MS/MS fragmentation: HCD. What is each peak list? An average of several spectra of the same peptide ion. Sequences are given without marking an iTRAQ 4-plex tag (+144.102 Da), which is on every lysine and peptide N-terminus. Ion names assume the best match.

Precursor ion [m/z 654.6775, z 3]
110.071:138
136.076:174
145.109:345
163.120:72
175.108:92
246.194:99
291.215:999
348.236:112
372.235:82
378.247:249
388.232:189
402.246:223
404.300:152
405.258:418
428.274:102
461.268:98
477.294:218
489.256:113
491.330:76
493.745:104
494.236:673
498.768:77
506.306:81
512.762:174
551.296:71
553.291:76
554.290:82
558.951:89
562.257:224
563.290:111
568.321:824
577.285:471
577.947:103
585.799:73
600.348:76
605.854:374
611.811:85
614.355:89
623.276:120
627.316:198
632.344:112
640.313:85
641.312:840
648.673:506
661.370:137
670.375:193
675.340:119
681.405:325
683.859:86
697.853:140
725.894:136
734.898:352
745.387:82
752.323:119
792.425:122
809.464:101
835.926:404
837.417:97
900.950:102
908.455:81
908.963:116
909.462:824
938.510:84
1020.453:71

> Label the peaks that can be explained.
- y1, 291.215
- y2, 405.258
- y3, 568.321
- y4, 681.405
- y5, 809.464
- y6, 938.510
- y7(2+), 605.854
- y8(2+), 670.375
- y9(2+), 734.898
- y11(2+), 835.926
- b3, 494.236
- b4, 623.276
- b5, 752.323
- b6(2+), 512.762
- b7(2+), 577.285
- b8(2+), 641.312
- b9(2+), 697.853
- y2-NH3, 388.232
- y3-NH3, 551.296
- y8-H2O(2+), 661.370
- y9-H2O(2+), 725.894
- precursor-H2O(3+), 648.673
- internal EK, 402.246
- Imm-Y, 136.076
- whole tag, 145.109

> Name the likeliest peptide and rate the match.
FSDEEKEQIYNK
ID confidence: firm, 99%

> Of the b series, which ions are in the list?
b3, b4, b5, b6, b7, b8 and b9.

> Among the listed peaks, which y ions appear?
y1, y2, y3, y4, y5, y6, y7, y8, y9 and y11.

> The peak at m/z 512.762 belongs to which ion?
m/z 512.762 = b6(2+); the first 6 residues (FSDEEK), charge 2+.